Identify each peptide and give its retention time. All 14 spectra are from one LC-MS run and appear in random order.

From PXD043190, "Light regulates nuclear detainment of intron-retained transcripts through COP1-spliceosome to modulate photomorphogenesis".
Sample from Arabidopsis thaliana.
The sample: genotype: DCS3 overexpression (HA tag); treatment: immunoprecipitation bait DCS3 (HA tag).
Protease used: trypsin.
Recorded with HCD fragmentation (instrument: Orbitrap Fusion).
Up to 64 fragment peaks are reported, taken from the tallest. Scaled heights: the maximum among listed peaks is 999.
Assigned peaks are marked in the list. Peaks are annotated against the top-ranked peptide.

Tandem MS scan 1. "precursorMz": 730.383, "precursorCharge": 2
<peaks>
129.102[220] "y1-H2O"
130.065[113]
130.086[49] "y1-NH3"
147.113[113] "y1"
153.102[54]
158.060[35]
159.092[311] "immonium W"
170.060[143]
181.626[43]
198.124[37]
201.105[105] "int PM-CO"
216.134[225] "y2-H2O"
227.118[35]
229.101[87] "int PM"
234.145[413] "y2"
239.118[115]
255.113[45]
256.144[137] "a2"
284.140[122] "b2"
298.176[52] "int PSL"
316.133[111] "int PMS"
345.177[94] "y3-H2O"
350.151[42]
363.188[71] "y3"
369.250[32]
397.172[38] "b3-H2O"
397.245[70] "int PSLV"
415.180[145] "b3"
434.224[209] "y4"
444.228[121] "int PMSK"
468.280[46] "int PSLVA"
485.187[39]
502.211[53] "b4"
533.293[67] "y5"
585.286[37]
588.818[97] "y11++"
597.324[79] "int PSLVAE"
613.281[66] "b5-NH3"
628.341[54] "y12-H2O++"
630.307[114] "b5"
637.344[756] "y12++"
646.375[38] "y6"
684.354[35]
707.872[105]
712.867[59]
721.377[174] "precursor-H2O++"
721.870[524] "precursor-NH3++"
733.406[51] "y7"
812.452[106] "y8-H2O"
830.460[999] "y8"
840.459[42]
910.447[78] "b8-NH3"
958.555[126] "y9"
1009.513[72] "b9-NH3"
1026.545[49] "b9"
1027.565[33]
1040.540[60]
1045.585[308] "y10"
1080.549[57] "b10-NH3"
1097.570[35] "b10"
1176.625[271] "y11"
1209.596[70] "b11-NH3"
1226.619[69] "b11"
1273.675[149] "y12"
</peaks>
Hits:
1. WPMSKPSLVAESK, confident
Elution time: 55.7 minutes

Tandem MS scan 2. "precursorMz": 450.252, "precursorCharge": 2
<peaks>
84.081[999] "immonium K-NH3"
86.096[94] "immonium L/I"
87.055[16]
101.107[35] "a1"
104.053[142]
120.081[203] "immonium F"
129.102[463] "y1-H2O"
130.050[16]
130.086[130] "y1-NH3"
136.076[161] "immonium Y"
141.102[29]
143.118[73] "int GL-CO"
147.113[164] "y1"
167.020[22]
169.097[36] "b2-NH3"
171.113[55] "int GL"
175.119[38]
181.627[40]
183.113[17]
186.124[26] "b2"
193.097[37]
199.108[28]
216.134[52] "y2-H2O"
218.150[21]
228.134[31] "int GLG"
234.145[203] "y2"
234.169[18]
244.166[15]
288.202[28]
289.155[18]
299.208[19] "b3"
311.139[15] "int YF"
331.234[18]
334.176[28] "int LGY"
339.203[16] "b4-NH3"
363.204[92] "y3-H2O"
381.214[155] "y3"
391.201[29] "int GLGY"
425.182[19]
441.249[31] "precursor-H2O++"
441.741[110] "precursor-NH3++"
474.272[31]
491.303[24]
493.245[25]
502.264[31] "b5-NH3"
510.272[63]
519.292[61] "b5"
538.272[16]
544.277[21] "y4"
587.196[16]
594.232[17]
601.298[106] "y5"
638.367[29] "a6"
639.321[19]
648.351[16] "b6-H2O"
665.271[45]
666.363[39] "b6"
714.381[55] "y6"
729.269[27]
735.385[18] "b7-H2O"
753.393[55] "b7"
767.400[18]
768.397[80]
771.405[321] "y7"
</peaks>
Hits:
1. KGLGYFSK, confident
Elution time: 28.1 minutes

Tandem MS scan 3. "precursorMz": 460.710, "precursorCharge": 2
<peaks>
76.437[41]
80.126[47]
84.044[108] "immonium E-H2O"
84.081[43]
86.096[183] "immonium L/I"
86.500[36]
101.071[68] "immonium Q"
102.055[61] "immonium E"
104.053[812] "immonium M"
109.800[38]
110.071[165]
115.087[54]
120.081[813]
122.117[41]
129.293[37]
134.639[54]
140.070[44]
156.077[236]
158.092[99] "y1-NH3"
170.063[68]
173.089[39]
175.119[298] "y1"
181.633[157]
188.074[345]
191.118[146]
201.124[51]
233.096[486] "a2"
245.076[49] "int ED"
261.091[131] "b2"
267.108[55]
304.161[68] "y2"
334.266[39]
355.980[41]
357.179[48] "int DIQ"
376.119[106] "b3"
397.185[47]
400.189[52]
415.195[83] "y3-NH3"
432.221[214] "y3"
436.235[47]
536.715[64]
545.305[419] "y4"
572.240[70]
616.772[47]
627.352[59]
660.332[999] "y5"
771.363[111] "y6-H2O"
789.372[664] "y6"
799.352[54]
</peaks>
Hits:
1. MEDIQER, confident
Elution time: 19.8 minutes

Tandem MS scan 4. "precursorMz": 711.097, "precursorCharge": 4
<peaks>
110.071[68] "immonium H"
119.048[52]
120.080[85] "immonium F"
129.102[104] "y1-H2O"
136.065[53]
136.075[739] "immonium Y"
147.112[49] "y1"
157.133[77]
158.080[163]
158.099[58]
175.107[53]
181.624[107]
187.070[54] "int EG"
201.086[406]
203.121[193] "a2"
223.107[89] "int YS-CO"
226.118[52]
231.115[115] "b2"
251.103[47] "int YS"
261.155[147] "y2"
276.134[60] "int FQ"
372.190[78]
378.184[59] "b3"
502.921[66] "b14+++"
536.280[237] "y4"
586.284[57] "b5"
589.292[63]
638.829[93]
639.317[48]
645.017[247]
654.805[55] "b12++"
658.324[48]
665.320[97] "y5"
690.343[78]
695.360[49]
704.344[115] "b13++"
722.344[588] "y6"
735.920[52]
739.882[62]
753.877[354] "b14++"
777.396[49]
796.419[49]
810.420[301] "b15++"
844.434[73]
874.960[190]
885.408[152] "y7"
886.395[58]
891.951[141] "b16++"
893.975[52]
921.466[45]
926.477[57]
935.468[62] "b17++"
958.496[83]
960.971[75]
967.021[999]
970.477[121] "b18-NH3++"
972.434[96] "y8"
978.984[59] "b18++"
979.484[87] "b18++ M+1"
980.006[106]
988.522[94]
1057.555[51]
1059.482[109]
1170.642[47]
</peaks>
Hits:
1. MVFAHGVDKEGHVVIYSSYGEFQNK, confident
Elution time: 72.4 minutes

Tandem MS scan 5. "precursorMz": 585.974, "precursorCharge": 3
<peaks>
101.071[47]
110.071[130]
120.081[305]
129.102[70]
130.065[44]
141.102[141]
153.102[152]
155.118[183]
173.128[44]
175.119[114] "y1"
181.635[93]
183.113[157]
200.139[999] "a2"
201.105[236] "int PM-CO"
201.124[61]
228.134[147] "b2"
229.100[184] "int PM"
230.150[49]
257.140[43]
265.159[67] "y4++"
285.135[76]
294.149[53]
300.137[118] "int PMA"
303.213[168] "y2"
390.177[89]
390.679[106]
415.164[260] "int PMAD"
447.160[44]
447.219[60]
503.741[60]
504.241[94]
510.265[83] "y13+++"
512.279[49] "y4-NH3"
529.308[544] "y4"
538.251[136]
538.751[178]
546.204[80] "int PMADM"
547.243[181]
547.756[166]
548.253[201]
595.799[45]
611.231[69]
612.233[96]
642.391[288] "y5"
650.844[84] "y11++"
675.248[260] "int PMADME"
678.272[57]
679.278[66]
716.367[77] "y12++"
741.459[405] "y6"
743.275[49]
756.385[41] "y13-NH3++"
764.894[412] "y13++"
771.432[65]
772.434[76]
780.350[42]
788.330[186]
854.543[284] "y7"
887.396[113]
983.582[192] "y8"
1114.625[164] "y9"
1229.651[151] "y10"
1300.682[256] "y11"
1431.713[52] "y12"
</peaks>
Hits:
1. NIPMADMEIVLPEKR, confident
Elution time: 90.9 minutes

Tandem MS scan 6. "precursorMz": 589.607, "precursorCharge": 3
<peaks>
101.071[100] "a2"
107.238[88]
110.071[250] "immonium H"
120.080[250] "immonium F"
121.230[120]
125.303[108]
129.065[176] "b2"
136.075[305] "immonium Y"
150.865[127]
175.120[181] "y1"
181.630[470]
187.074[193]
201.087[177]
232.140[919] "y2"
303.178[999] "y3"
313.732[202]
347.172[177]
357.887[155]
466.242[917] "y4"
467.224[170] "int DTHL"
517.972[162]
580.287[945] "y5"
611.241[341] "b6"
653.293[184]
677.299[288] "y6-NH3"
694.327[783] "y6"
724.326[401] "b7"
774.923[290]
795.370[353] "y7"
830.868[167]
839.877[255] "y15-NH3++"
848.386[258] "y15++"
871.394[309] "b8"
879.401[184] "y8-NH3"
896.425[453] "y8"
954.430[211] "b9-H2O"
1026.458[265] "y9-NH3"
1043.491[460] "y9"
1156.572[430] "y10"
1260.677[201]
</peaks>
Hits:
1. AGEDTHLFTTNNYAGR, confident
Elution time: 48.2 minutes

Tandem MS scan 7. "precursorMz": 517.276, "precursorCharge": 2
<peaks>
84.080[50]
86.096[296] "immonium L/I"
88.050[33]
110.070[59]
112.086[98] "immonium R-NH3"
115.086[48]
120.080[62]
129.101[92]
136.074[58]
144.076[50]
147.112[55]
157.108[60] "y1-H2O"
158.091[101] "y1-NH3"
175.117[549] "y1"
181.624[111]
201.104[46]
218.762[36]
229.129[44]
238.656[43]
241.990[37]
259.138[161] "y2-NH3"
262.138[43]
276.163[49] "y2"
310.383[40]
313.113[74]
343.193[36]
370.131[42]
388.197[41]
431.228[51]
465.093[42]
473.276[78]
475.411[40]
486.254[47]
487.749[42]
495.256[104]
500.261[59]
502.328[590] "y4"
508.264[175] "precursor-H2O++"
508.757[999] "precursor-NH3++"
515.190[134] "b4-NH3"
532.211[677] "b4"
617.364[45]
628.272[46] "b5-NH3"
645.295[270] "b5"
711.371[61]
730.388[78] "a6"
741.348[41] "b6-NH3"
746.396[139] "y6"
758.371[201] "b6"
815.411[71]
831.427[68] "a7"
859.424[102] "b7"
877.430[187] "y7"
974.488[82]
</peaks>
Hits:
1. RMEDLITR, confident
Elution time: 35.5 minutes

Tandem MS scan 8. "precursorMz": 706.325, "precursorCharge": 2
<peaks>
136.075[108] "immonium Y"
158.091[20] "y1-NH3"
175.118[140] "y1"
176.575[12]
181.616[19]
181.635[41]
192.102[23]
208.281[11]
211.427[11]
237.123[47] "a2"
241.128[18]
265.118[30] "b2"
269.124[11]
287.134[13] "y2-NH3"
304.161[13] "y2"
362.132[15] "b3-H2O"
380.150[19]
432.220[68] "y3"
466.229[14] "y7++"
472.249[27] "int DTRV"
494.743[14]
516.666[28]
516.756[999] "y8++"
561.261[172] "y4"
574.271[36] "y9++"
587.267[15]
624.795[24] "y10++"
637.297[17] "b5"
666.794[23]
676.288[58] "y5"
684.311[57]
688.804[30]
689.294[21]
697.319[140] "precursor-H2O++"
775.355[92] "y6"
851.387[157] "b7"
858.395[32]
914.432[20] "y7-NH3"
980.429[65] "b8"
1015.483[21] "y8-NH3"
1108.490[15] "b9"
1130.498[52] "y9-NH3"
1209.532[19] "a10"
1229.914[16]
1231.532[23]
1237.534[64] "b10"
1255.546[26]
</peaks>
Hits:
1. YTDTRVDEQER, confident
Elution time: 17.5 minutes

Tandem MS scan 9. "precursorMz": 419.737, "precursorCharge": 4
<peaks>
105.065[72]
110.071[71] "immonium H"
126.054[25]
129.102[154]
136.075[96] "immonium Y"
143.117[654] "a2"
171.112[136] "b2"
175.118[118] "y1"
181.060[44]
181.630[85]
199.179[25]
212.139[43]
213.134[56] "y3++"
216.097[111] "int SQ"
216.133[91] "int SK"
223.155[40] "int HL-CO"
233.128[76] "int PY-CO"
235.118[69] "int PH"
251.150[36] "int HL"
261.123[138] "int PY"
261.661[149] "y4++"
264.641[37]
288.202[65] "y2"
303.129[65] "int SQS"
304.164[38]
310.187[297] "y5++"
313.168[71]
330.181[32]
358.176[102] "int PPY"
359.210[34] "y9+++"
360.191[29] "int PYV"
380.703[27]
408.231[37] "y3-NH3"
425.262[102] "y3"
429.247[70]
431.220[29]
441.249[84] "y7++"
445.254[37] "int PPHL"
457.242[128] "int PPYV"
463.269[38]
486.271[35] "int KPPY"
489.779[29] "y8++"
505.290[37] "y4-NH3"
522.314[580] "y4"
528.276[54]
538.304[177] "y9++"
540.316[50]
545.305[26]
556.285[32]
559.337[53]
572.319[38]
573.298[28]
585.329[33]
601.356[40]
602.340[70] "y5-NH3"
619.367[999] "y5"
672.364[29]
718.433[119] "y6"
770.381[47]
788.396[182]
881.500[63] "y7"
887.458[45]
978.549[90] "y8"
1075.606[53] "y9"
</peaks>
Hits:
1. AVSQSKPPYVPPHLR, confident
Elution time: 38.9 minutes

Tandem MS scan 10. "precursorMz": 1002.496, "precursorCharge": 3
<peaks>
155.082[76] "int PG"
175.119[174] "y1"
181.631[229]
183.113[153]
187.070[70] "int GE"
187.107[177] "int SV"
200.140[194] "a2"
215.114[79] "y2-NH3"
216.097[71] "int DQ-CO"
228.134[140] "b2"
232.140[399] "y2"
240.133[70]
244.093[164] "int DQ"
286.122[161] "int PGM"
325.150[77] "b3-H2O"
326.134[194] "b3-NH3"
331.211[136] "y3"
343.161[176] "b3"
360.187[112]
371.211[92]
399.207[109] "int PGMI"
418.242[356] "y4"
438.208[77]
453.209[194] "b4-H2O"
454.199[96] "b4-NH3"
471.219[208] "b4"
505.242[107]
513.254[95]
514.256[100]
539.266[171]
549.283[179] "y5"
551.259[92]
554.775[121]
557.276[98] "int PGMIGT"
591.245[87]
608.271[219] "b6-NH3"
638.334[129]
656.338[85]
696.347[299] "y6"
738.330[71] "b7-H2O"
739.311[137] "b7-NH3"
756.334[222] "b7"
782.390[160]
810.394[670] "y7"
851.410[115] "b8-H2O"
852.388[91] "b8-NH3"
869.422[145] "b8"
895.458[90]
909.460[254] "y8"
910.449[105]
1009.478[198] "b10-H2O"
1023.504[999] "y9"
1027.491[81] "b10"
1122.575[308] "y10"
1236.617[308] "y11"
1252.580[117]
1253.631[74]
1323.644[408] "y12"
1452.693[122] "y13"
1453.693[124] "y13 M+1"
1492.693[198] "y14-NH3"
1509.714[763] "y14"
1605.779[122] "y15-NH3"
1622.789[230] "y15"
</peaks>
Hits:
1. QVDQPGMIGTVGSILGESNVNVNFMSVGR, confident
Elution time: 113.3 minutes

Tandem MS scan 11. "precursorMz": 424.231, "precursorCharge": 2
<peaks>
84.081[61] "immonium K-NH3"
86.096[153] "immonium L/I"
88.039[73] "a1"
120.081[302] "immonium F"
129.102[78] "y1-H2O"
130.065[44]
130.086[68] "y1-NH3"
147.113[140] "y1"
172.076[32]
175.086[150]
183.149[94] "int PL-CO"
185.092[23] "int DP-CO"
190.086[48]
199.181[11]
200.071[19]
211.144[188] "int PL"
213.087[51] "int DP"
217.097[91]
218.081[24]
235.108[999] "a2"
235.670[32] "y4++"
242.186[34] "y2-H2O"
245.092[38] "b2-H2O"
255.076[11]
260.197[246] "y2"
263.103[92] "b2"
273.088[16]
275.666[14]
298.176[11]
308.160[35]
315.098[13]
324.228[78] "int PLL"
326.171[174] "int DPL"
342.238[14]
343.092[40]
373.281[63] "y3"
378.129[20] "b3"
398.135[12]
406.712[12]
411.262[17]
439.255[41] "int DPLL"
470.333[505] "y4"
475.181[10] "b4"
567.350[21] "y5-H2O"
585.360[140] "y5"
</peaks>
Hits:
1. DFDPLLK, confident
Elution time: 68.4 minutes

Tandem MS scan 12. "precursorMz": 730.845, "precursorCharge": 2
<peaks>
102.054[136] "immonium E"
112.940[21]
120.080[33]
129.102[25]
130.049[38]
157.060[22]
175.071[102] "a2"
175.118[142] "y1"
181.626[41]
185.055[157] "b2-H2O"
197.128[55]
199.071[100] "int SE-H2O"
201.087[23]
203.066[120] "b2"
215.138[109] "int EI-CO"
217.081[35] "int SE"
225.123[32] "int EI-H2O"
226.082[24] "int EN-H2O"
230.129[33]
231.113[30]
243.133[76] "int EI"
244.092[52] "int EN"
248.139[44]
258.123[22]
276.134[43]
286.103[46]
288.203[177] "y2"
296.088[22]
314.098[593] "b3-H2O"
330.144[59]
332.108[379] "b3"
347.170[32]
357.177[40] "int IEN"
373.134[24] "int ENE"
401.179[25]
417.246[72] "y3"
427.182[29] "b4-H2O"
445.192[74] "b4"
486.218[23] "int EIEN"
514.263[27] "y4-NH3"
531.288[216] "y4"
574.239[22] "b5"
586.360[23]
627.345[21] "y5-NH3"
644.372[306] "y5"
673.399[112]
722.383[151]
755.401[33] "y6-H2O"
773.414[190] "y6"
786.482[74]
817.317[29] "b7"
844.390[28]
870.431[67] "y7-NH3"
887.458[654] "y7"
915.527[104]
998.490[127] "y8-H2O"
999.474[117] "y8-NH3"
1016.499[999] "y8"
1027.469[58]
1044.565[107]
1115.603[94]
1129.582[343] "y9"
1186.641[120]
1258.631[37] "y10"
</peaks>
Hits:
1. DSEIENELNELR, confident
Apparently also in the isolation window: QFAAEEISAQVLR [z=2] - 276.134 b2, 347.170 b3, 673.399 y6, 786.482 y7, 915.527 y8, 1044.565 y9, 1115.603 y10, 1186.641 y11
Elution time: 86.5 minutes

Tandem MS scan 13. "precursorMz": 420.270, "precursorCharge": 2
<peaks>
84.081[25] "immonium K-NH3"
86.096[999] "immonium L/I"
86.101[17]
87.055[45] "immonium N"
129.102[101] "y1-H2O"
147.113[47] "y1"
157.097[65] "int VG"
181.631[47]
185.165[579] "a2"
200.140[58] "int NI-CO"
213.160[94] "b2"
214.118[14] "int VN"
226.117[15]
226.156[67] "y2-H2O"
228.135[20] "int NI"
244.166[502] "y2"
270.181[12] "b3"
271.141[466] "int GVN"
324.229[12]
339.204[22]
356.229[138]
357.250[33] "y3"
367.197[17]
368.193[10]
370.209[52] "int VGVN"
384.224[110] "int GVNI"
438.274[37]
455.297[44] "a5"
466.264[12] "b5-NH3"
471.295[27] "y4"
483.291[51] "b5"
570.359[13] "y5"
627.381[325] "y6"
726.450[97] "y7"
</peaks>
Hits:
1. IVGVNIPK, confident
Elution time: 51.8 minutes

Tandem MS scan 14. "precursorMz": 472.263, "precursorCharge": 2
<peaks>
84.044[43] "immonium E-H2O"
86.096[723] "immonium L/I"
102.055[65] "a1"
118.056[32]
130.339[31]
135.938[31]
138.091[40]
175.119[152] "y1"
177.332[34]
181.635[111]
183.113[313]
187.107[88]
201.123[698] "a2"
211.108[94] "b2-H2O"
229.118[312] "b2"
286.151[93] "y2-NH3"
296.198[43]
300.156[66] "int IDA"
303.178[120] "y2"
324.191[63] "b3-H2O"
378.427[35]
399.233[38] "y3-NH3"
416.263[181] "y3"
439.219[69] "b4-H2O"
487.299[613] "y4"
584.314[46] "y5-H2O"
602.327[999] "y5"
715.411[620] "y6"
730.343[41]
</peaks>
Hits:
1. EVIDALQR, confident
Elution time: 43.8 minutes